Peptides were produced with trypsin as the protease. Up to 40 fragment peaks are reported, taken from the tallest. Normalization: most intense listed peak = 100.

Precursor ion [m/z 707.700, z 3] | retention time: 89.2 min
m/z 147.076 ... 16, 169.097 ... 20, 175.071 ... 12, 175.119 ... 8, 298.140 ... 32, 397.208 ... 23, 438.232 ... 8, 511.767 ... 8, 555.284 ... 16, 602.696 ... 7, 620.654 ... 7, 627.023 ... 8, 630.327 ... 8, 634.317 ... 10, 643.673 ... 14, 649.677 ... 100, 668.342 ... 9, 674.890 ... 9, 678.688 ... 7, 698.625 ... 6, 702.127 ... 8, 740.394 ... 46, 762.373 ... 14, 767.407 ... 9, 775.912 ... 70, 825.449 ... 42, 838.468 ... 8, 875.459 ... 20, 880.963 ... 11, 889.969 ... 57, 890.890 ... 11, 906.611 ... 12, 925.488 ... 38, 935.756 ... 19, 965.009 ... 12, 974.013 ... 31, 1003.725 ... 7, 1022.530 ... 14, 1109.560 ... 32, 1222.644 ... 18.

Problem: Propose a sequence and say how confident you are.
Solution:
#1 SSPAEVAGSILSFLQDSEKR | 99%

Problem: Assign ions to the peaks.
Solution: 147.076 (a2+); 169.097 (PA internal); 175.071 (b2+); 175.119 (y1+); 298.140 (PAE internal); 397.208 (PAEV internal); 438.232 (y7++); 511.767 (y8++); 555.284 (y9++); 634.317 (y5+); 649.677 (y18+++); 678.688 (y19+++); 740.394 (y13++); 762.373 (y6+); 767.407 (y14-NH3++); 775.912 (y14++); 825.449 (y15++); 875.459 (y7+); 880.963 (y16-H2O++); 889.969 (y16++); 925.488 (y17++); 965.009 (y18-H2O++); 974.013 (y18++); 1022.530 (y8+); 1109.560 (y9+); 1222.644 (y10+)